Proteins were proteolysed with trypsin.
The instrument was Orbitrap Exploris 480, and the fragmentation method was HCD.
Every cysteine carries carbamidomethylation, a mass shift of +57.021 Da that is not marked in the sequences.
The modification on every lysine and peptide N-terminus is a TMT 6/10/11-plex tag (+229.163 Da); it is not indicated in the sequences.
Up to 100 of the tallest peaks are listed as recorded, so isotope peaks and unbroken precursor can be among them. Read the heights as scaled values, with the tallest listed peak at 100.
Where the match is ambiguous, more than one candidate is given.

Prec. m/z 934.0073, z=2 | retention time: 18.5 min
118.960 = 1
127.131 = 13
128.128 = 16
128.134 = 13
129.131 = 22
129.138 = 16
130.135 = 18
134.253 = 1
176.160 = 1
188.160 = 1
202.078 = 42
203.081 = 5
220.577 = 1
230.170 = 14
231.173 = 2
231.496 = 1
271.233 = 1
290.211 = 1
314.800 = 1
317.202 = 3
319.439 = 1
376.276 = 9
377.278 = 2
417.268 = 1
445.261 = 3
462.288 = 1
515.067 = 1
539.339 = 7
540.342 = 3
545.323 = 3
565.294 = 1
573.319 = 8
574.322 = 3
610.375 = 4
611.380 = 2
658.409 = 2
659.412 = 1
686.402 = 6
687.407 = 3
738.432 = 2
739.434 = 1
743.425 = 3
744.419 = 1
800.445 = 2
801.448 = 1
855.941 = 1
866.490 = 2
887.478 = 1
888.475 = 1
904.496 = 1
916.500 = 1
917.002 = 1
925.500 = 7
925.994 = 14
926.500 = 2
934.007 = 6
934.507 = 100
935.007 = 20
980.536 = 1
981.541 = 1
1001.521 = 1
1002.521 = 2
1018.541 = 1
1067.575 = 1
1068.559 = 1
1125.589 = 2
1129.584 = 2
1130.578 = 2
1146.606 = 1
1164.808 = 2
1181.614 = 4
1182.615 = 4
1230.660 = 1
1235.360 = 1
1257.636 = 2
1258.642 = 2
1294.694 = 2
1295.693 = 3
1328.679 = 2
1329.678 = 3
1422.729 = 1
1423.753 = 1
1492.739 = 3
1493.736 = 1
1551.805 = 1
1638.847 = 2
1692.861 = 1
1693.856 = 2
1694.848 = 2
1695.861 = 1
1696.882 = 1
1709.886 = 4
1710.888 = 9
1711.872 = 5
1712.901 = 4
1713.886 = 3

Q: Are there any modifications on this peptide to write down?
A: Negative.

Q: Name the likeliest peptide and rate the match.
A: SQQLGGSNQQAYK
Confidence: 0.99

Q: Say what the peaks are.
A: reporter ion (127.131), reporter ion (128.128), reporter ion (128.134), reporter ion (129.131), reporter ion (129.138), reporter ion (130.135), cleaved tag (230.170), cleaved tag iso1 (231.173), b1 (317.202), y1 (376.276), y1 iso1 (377.278), a2 (417.268), b2 (445.261), y2 (539.339), y2 iso1 (540.342), a3 (545.323), b3 (573.319), b3 iso1 (574.322), y3 (610.375), y3 iso1 (611.380), a4 (658.409), a4 iso1 (659.412), b4 (686.402), b4 iso1 (687.407), y4 (738.432), y4 iso1 (739.434), b5 (743.425), b6 (800.445), b6 iso1 (801.448), y5 (866.490), b7 (887.478), b7 iso1 (888.475), precursor-NH3++ (925.500), precursor-NH3++ iso1 (925.994), precursor-NH3++ iso2 (926.500), precursor++ (934.007), y6 (980.536), b8 (1001.521), y7 (1067.575), b9 (1129.584), b9 iso1 (1130.578), y9 (1181.614), y9 iso1 (1182.615), b10 (1257.636), b10 iso1 (1258.642), y10 (1294.694), y10 iso1 (1295.693), b11 (1328.679)

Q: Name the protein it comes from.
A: DUF4835 family protein (EG352_14040, A0A1Z3W5T3, Chryseobacterium indologenes), residues 30 to 42; number of other genes with the same peptide: 1.

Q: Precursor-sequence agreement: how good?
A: Theoretical m/z = 934.0073, thus error = 0.0 ppm.

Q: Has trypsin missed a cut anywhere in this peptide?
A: Count: 0.